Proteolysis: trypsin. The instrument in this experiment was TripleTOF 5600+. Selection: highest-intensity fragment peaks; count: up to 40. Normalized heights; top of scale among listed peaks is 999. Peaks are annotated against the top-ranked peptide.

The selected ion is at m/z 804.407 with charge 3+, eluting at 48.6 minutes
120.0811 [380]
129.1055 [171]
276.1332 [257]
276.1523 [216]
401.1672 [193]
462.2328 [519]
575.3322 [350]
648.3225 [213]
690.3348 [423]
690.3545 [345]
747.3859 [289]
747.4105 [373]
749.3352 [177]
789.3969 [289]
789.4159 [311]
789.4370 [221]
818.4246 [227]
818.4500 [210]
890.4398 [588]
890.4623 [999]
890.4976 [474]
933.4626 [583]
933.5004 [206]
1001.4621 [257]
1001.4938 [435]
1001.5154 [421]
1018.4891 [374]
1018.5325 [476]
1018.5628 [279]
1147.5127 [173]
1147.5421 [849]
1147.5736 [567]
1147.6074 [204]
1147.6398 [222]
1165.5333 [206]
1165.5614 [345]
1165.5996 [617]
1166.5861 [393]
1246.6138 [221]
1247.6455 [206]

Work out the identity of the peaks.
{"890.4623": "y(7)", "1165.5996": "y(9)", "933.4626": "b(9)", "1147.5736": "b(11)", "462.2328": "y(3)", "1018.5325": "y(8)", "1001.4938": "y(8)-NH3", "120.0811": "imm F", "747.4105": "b(7)", "690.3545": "y(5)", "789.4159": "y(6)", "276.1332": "internal FQ", "1246.6138": "b(12)", "276.1523": "y(2)", "648.3225": "b(6)", "818.4500": "b(8)", "1247.6455": "y(10)-NH3", "401.1672": "internal ADVD"}

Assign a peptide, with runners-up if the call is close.
ALKDYGVADVDVFQTVDLWEK, probability 99%

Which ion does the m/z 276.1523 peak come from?
The peak at m/z 276.1523 is the ion y(2), which here means the last 2 residues (EK), charge 1+.

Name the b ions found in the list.
b6, b7, b8, b9, b11 and b12.

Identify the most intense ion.
The ion y(7) accounts for m/z 890.4623: the last 7 residues (TVDLWEK), charge 1+.

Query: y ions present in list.
y2, y3, y5, y6, y7, y8 and y9.